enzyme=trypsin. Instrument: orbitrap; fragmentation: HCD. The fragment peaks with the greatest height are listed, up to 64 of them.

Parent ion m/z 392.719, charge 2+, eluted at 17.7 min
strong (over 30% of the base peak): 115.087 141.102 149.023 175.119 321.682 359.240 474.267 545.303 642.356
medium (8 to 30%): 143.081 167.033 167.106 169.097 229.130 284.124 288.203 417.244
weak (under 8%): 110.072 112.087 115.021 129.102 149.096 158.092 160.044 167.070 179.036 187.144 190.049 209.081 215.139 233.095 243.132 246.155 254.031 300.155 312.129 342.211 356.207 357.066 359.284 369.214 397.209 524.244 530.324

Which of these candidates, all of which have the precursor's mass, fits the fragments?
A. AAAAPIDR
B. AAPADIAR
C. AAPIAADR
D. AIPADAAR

Answer: B
b and y ion matches: 4 for A, 8 for B, 5 for C and 2 for D.

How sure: 99%
Peaks accounted for: y5 545.303 | y6++ 321.682 | y4 474.267 | a2 115.087 | internal-AP-CO 141.102 | y6 642.356 | y3 359.240 | y1 175.119 | internal-AP 169.097 | b2 143.081 | internal-PAD 284.124 | y2-NH3 229.130 | y2 246.155 | y1-NH3 158.092 | y3-NH3 342.211 | internal-PADI 397.209 | Imm-R-NH3 112.087 | internal-ADI 300.155